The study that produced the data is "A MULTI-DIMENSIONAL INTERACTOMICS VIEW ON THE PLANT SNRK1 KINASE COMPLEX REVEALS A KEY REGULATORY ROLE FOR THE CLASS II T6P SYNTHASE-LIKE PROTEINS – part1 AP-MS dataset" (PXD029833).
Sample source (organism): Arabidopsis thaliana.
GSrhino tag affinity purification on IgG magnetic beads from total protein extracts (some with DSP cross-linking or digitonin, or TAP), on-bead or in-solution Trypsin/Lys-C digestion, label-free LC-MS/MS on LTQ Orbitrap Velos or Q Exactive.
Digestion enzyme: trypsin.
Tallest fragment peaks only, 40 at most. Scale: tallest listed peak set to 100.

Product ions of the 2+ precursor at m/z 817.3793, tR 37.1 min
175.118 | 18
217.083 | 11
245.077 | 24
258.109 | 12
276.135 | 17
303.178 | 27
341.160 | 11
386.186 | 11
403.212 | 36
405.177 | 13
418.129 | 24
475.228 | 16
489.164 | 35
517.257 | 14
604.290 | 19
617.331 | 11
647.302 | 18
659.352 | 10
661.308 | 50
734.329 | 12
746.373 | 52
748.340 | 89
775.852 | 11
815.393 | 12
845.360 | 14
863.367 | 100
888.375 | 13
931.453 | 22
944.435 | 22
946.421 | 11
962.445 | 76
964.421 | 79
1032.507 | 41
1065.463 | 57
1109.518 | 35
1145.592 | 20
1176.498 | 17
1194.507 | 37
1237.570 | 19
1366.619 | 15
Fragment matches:
175.12 y1 +R
303.18 y2 +Q
475.23 y4 +GD
659.35 y6 +AI
746.37 y7 +S
931.45 y9 +NA
1032.51 y10 +T
1145.59 y11 +L
418.13 b3 +(+42.01)-MDE
489.16 b4 +A
888.38 b8
Proposed sequence: (+42.01)-MDEALTNASAIGDQR
Reliability: 0.99
Chemical formula: C65H108N20O27S
Theoretical neutral mass: 1632.7413 Da
Share of listed intensity explained: 25%
Bonds covered: 9 of 14
Stretches of unproven order: M1-E3, N7-A8, A10-I11, G12-D13